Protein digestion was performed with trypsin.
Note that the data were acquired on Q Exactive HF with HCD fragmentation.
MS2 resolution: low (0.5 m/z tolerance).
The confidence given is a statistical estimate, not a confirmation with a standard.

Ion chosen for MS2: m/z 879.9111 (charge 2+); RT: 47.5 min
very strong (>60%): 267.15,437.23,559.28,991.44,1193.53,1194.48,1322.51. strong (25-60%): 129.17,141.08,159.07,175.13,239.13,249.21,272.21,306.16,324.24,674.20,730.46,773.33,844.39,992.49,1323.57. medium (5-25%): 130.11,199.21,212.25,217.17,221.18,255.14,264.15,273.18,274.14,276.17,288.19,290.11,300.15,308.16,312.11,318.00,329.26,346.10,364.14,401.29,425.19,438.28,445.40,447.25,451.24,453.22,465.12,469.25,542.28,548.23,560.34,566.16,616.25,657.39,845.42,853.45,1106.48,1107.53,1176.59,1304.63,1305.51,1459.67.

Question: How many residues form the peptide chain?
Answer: The peptide has 15 residues.

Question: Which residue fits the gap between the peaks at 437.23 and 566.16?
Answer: They sit 128.93 apart, and that matches glutamate (E) (residue mass 129.04).

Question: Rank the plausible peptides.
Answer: LWHESDFAVDNVGNR, confident, 99%

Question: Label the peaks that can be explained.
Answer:
ion	m/z
y1	175.13
y3	346.10
y5	559.28
y6	674.20
y7	773.33
y8	844.39
y9	991.44
y10	1106.48
y11	1193.53
y12	1322.51
y13	1459.67
y13++	730.46
b2	300.15
b3	437.23
b4	566.16
y5-NH3	542.28
b4-H2O	548.23
a2	272.21
W immonium	159.07
b3 isotope	438.28
y5 isotope	560.34
y8 isotope	845.42
y9 isotope	992.49
y10 isotope	1107.53
y11 isotope	1194.48
y12 isotope	1323.57

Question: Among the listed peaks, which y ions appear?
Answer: y1, y3, y5, y6, y7, y8, y9, y10, y11, y12 and y13.

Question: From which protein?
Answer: G patch domain-containing protein 2 (GPATCH2, Q9NW75), residues 142 to 156.

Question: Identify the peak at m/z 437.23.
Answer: m/z 437.23 = b3; the first 3 residues (LWH), charge 1+.